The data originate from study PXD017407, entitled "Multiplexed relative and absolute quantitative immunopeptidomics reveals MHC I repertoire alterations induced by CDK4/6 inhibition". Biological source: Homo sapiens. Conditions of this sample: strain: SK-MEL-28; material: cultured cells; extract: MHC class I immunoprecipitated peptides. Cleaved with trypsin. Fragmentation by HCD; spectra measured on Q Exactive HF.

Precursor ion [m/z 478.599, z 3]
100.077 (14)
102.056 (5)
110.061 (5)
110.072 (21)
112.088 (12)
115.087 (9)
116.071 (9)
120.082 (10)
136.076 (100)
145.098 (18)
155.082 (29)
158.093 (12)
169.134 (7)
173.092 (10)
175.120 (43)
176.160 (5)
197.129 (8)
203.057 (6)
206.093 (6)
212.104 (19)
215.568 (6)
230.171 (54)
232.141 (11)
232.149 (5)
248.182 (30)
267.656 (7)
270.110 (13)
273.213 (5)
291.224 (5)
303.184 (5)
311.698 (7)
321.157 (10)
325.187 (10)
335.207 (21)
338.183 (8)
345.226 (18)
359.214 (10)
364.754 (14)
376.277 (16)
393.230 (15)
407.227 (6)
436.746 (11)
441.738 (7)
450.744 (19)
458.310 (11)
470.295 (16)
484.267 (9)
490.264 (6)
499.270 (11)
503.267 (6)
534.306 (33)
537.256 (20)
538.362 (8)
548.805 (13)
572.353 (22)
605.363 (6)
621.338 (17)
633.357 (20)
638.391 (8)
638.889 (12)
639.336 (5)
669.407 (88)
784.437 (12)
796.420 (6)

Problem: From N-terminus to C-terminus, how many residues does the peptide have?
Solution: 9 residues in total.

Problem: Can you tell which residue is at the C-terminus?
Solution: It is arginine (R).

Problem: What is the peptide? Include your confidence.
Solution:
- [+229.1629]-RTYYSPVYR (0.98)

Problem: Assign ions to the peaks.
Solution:
ion	m/z
R-NH3 immonium	112.088
Y immonium	136.076
y1-NH3	158.093
y1	175.120
whole tag	230.171
y4^2	267.656
y2-NH3	321.157
y2	338.183
b4^2	407.227
b5-H2O^2	441.738
b5^2	450.744
b2-NH3	470.295
b6-H2O^2	490.264
b6^2	499.270
y4	534.306
b7^2	548.805
y5	621.338
b3-NH3	633.357
b4-NH3	796.420

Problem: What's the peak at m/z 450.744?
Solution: The annotation at m/z 450.744 is b5^2, which stands for the first 5 residues (RTYYS), charge 2+.

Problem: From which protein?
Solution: Plakophilin-4 (PKP4, Q99569), residues 418 to 426.

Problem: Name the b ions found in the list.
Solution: b4, b5, b6 and b7.

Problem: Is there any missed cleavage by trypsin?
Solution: Number missed: 1, directly after R1.